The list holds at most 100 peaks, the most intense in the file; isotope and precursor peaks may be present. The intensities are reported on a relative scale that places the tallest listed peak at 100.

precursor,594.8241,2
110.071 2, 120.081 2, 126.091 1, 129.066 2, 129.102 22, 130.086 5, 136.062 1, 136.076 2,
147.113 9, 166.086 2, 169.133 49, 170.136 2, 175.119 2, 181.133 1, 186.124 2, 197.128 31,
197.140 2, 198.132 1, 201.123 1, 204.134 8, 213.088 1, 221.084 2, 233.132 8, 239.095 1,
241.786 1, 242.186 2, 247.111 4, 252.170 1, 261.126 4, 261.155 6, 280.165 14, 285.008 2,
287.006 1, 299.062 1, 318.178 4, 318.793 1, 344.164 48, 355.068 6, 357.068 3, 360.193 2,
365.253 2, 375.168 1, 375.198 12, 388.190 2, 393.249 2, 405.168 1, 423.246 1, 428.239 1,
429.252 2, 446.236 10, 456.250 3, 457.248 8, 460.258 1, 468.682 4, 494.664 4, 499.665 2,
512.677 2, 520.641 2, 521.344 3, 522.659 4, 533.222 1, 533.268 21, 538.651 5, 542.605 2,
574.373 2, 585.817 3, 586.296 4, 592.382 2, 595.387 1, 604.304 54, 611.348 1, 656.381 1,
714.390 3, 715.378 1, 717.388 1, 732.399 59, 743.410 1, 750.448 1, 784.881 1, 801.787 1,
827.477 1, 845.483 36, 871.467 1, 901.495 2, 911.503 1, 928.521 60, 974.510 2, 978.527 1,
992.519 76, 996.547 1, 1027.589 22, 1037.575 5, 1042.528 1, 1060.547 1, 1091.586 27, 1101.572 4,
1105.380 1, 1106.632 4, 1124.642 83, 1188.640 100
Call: PVM[Oxidation]IKASAGGGGK
Chance of being right: 99%
Modifications: oxidation on M3; Elemental formula: C50H89N15O16S; Monoisotopic mass: 1187.6332 Da; Bonds covered: 12 of 12; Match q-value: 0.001; Protein: Propionyl-CoA carboxylase alpha chain, mitochondrial (PCCA, P05165); Measured neutral mass: 1187.634 Da; Specificity: one end was not made by the enzyme
Fragment assignments: 1188.64 parent, 992.52 y11, 928.52 y11-CH4SO, 732.40 y9, 604.30 y8, 169.13 a2, 344.16 b3, 845.48 y10, 197.13 b2, 1091.59 y12, 1027.59 y12-CH4SO, 129.10 y1-H2O, 533.27 y7, 280.17 b3-CH4SO, 375.20 y5, 446.24 y6, 147.11 y1, 457.25 b4, 233.13 int(M[Oxidation]I-CO), 204.13 y2, 261.16 y3, 130.09 y1-NH3, 247.11 int(VM[Oxidation]), 318.18 y4, 261.13 int(M[Oxidation]I), 586.30 y8-H2O, 585.82 parent-H2O++, 521.34 b5-CH4SO, 714.39 y9-H2O, 242.19 int(IK), 393.25 b4-CH4SO, 186.12 y2-H2O, 974.51 y11-H2O, 429.25 a4, 129.07 int(AG), 170.14 a2 isotope, 592.38 b6-CH4SO, 360.19 int(VM[Oxidation]I), 460.26 int(M[Oxidation]IKA), 656.38 b6, 198.13 b2 isotope, 423.25 y10++, 750.45 b8-CH4SO, 743.41 b7, 827.48 y10-H2O, 1042.53 b12, 871.47 b9, 715.38 y9-NH3

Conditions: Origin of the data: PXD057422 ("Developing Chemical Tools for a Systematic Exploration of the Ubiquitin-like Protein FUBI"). The sample material stems from Homo sapiens. Proteolytic enzyme: trypsin. Mass spectrometer: Orbitrap Exploris 480. Where isotope peaks gave a fragment's charge, it was converted to its singly charged m/z.